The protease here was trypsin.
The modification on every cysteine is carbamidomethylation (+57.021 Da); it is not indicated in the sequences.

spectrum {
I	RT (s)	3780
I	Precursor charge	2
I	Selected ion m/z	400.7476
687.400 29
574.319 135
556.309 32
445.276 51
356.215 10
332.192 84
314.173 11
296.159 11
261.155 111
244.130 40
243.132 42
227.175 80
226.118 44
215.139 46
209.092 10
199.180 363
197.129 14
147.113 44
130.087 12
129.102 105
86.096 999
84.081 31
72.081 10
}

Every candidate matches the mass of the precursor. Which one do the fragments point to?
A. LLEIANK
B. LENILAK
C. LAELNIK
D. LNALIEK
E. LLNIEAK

LLEIANK, candidate A. b and y ions matched to peaks: 8 for A, 3 for B, 3 for C, 2 for D and 4 for E.

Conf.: 99%
Explained peaks: imm K-NH3 84.081; imm L/I 86.096; y1-H2O 129.102; y1-NH3 130.087; y1 147.113; a2 199.180; LE-CO internal 215.139; b2 227.175; LE internal 243.132; y2-NH3 244.130; y2 261.155; EIA-H2O internal 296.159; EIA internal 314.173; y3 332.192; b3 356.215; y4 445.276; y5-H2O 556.309; y5 574.319; y6 687.400